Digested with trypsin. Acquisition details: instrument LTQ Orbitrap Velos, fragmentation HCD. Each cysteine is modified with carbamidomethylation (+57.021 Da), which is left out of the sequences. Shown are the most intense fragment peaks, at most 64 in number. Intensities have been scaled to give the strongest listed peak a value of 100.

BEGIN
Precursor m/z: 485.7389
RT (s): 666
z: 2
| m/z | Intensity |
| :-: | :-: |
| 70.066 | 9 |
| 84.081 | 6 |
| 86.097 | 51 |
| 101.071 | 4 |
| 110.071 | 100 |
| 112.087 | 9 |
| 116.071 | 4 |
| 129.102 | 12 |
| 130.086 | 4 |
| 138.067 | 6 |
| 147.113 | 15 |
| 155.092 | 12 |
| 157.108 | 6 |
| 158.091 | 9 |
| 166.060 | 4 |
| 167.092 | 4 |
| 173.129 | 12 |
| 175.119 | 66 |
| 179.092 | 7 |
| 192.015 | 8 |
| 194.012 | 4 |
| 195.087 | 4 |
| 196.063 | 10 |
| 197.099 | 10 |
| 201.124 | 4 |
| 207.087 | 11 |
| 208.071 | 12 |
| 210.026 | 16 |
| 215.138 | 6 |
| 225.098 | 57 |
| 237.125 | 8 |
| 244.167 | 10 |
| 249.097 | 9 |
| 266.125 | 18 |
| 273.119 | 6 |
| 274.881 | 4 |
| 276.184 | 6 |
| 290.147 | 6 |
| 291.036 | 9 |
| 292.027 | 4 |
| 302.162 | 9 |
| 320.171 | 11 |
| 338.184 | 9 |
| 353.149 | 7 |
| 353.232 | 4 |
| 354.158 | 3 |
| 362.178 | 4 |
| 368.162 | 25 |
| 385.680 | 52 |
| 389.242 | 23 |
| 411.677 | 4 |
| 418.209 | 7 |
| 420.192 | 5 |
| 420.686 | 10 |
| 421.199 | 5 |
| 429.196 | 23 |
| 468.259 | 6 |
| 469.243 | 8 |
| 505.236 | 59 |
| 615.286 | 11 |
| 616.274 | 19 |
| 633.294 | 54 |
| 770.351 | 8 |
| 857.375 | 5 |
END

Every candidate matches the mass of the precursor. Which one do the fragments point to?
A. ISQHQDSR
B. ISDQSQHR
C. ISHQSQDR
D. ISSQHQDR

Candidate C.

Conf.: very high
Matched peaks:
* 86.097 = immonium L/I
* 101.071 = immonium Q
* 110.071 = immonium H
* 112.087 = immonium R-NH3
* 157.108 = y1-H2O
* 158.091 = y1-NH3
* 173.129 = a2
* 175.119 = y1
* 201.124 = b2
* 207.087 = internal-SH-H2O
* 225.098 = internal-SH
* 266.125 = internal-HQ
* 273.119 = y2-NH3
* 290.147 = y2
* 320.171 = b3-H2O
* 338.184 = b3
* 385.680 = y6++
* 418.209 = y3
* 420.192 = y7-H2O++
* 420.686 = y7-NH3++
* 429.196 = y7++
* 505.236 = y4
* 615.286 = y5-H2O
* 616.274 = y5-NH3
* 633.294 = y5
* 770.351 = y6
* 857.375 = y7